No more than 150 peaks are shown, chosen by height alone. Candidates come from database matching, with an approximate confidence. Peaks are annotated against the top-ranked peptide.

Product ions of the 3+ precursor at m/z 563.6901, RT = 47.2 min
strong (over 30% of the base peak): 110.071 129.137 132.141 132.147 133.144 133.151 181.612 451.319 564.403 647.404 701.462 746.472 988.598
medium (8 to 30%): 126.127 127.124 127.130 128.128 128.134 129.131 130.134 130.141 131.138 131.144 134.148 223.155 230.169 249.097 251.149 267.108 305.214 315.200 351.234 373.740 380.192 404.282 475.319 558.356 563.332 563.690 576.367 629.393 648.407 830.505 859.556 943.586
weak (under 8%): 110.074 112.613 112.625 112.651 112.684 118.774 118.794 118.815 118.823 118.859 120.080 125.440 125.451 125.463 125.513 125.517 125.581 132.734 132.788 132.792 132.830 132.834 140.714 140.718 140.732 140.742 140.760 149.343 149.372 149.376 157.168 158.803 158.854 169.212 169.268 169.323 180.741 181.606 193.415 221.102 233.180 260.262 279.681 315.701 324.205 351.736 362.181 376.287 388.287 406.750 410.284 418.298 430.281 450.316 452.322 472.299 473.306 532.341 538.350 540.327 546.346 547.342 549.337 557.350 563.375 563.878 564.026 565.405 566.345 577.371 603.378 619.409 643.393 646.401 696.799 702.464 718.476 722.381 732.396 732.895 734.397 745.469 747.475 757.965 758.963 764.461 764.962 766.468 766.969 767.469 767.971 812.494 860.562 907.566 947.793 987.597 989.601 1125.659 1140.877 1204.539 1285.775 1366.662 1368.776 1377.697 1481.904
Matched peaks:
mz,ion
110.071,H immonium
126.127,reporter
127.124,reporter
127.130,reporter
128.128,reporter
128.134,reporter
129.131,reporter
129.137,reporter
130.134,reporter
130.141,reporter
131.138,reporter
131.144,reporter
132.141,reporter
132.147,reporter
133.144,reporter
133.151,reporter
134.148,reporter
223.155,HI-CO internal
249.097,EH-H2O internal
251.149,HI internal
267.108,EH internal
305.214,whole tag
351.234,y3++
351.736,y3++ M+1
362.181,LEH-H2O internal
376.287,a1
380.192,LEH internal
404.282,b1
406.750,y4-H2O++
451.319,y1
452.322,y1 M+1
472.299,y5++
475.319,b2
557.350,y7++
558.356,b3-H2O
563.690,p+++
564.026,p+++ M+1
576.367,b3
577.371,b3 M+1
619.409,a4
629.393,b4-H2O
643.393,y9++
647.404,b4
648.407,b4 M+1
701.462,y3
702.464,y3 M+1
718.476,a5
746.472,b5
747.475,b5 M+1
812.494,y4-H2O
830.505,y4
859.556,b6
860.562,b6 M+1
943.586,y5
988.598,b7
989.601,b7 M+1
1125.659,b8
1285.775,y9
Putative peptide: (tmtpro)-VATAVLEHIK(tmtpro) (firm, 99%)
Mods: a TMTpro tag on the N-terminus and a TMTpro tag on K10
Chemical formula: C65[13C]14H135N15[15N]4O20
Matched intensity: 73%
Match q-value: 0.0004
Protein: Sec1 family domain-containing protein 1 (SCFD1, Q8WVM8)
Residues: 405-414
Taxon: Homo sapiens
Measured neutral mass: 1688.048 Da
Specificity: one end was not made by the enzyme

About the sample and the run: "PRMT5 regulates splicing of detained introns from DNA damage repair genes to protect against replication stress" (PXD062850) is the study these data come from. Biological source: Homo sapiens. The sample: material: Merkel cell carcinoma cells. Proteolysis: trypsin. Instrument: Orbitrap Eclipse (fragmentation by HCD).